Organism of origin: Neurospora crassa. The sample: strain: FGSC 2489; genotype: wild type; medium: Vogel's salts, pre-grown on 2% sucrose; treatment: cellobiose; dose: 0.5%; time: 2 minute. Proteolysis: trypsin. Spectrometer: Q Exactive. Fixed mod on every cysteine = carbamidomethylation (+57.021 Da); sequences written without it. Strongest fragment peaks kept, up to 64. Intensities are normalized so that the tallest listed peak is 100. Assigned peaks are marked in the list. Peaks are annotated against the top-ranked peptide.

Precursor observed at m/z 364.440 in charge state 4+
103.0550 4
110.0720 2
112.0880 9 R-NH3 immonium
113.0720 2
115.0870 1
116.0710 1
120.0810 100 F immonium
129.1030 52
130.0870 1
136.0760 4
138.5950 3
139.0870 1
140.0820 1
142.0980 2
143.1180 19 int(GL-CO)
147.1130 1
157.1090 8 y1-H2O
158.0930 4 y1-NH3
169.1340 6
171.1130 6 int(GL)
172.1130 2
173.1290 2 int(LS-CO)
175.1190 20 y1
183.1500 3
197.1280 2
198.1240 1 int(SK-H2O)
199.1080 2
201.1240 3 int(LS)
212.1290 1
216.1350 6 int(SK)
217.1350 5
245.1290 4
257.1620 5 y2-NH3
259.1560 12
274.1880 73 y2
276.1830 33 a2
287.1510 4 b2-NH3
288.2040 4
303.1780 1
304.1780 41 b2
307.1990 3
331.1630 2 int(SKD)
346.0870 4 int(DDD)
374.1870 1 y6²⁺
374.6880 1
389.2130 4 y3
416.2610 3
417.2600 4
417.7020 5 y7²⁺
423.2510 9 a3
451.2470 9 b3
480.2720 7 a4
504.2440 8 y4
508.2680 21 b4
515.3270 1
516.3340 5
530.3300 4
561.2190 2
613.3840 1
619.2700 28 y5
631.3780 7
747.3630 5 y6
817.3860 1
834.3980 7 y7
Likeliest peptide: RFFGLSKDDDVR 99%
Modified residues: none
Intensity explained: 75%
Cleavages seen: 10 of 11
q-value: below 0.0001
Source protein: 40S ribosomal protein S6 (NCU08502, V5INQ2)
Order not shown by the fragments: R1-F2